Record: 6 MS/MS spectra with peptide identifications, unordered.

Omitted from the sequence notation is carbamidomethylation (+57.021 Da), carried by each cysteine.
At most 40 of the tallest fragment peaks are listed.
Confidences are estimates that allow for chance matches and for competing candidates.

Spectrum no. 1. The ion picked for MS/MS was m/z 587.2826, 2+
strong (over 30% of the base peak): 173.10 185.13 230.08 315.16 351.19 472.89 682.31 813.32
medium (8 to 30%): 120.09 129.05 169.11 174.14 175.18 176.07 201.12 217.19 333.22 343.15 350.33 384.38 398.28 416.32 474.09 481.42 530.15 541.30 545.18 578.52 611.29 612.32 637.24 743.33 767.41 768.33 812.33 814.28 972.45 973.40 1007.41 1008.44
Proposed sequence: GGDLMAYDR[Label:13C(6)15N(4)]R[Label:13C(6)15N(4)]
Match confidence: 99%
Bond coverage: 5 of 9; Taxon: Homo sapiens; Measured neutral mass: 1172.551 Da
Labelled peaks:
y1: 185.13
b3: 230.08
a4: 315.16
y2-H2O: 333.22
b4: 343.15
y2: 351.19
y6++: 416.32
y7++: 472.89
b6: 545.18
prec-H2O++: 578.52
y4-H2O: 611.29
b9-NH3: 972.45
b9-NH3 M+1: 973.40

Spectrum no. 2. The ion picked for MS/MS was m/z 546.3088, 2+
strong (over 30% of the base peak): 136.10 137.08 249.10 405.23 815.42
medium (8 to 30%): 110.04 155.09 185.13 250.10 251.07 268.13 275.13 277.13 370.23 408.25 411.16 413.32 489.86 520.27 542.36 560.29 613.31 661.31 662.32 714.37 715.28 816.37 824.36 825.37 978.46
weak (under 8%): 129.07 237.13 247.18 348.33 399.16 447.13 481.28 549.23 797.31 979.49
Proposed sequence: LYTTAHHLK[Label:13C(6)15N(2)]
Match confidence: 99%
Bond coverage: 8 of 8; Measured neutral mass: 1090.603 Da
Labelled peaks:
imm(H): 110.04
imm(Y): 136.10
y1: 155.09
a2: 249.10
y2-NH3: 251.07
y2: 268.13
b2: 277.13
y7-H2O++: 399.16
y3: 405.23
y7++: 408.25
y8++: 489.86
y4: 542.36
y5: 613.31
y6: 714.37
y6 M+1: 715.28
y7-H2O: 797.31
y7: 815.42
y7 M+1: 816.37
b7: 824.36
y8: 978.46
y8 M+1: 979.49

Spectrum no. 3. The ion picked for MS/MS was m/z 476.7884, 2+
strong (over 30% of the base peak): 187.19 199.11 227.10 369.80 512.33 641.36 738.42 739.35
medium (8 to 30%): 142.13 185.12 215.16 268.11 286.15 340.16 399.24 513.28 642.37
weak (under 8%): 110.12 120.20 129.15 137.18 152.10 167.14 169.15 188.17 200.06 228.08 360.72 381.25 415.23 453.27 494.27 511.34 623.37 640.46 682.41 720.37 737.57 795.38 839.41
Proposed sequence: ITPELLTR[Label:13C(6)15N(4)]
Match confidence: 99%
Bond coverage: 7 of 7; Taxon: Homo sapiens; Measured neutral mass: 951.562 Da
Labelled peaks:
y1-H2O: 167.14
y1: 185.12
a2: 187.19
b2: 215.16
y2-H2O: 268.11
y2: 286.15
y6-H2O++: 360.72
y6++: 369.80
y3-H2O: 381.25
y3: 399.24
y4-H2O: 494.27
y4: 512.33
y4 M+1: 513.28
y5-H2O: 623.37
y5: 641.36
y5 M+1: 642.37
y6-H2O: 720.37
y6: 738.42
y6 M+1: 739.35
y7: 839.41

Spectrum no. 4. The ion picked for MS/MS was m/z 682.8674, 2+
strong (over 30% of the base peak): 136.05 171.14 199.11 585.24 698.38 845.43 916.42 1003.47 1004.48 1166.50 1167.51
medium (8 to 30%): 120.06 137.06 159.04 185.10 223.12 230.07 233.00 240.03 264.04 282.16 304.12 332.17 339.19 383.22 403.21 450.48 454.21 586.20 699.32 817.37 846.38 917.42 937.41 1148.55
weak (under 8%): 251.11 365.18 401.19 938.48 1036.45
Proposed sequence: VVYSAFLMATPR[Label:13C(6)15N(4)]
Match confidence: 99%
Bond coverage: 10 of 11; Taxon: Homo sapiens; Measured neutral mass: 1363.720 Da
Labelled peaks:
imm(F): 120.06
imm(Y): 136.05
a2: 171.14
y1: 185.10
b2: 199.11
y2-H2O: 264.04
y2: 282.16
y3-H2O: 365.18
y3: 383.22
y4: 454.21
y5: 585.24
y5 M+1: 586.20
y6: 698.38
y6 M+1: 699.32
y7: 845.43
y7 M+1: 846.38
y8: 916.42
y8 M+1: 917.42
y9: 1003.47
y9 M+1: 1004.48
y10-H2O: 1148.55
y10: 1166.50
y10 M+1: 1167.51

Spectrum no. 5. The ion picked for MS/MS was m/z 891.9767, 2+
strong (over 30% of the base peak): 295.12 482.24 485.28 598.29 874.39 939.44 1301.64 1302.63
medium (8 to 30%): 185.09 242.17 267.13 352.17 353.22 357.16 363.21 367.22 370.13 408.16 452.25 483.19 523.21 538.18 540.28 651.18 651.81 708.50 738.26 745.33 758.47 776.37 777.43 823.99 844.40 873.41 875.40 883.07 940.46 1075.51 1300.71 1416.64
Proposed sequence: K[Label:13C(6)15N(2)]MVDPEK[Label:13C(6)15N(2)]PQLGMIDR[Label:13C(6)15N(4)]
Match confidence: 99%
Bond coverage: 7 of 14; Taxon: Homo sapiens; Measured neutral mass: 1781.939 Da
Labelled peaks:
y1: 185.09
b3: 367.22
b4: 482.24
b4 M+1: 483.19
y9++: 538.18
y11++: 651.81
y13++: 758.47
y14++: 823.99
b7: 844.40
prec-H2O++: 883.07
y8: 939.44
y8 M+1: 940.46
y9: 1075.51
y11: 1301.64
y11 M+1: 1302.63
y12: 1416.64

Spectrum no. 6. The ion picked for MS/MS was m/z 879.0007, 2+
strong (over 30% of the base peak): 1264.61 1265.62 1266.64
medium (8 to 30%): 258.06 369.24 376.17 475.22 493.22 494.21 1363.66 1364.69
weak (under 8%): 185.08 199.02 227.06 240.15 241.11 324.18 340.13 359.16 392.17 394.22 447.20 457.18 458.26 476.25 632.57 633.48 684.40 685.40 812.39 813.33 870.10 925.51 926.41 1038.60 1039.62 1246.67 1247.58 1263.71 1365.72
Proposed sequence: EQK[Label:13C(6)15N(2)]VPEILQLSDALR[Label:13C(6)15N(4)]
Match confidence: 99%
Bond coverage: 9 of 14; Taxon: Homo sapiens; Measured neutral mass: 1755.987 Da
Labelled peaks:
y1: 185.08
b2-H2O: 240.15
b2: 258.06
y3: 369.24
b3-H2O: 376.17
b3: 394.22
b4-H2O: 475.22
b4: 493.22
b4 M+1: 494.21
y6: 684.40
y7: 812.39
prec-H2O++: 870.10
y8: 925.51
y8 M+1: 926.41
y9: 1038.60
y9 M+1: 1039.62
y11-H2O: 1246.67
y11-NH3: 1247.58
y11: 1264.61
y11 M+1: 1265.62
y12: 1363.66
y12 M+1: 1364.69

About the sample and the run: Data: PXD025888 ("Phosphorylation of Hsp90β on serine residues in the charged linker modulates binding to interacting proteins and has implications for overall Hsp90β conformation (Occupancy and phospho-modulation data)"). The sample comes from Homo sapiens. For these measurements the instrument was Orbitrap Fusion. Fragments were measured at unit resolution, so match them within 0.5 m/z.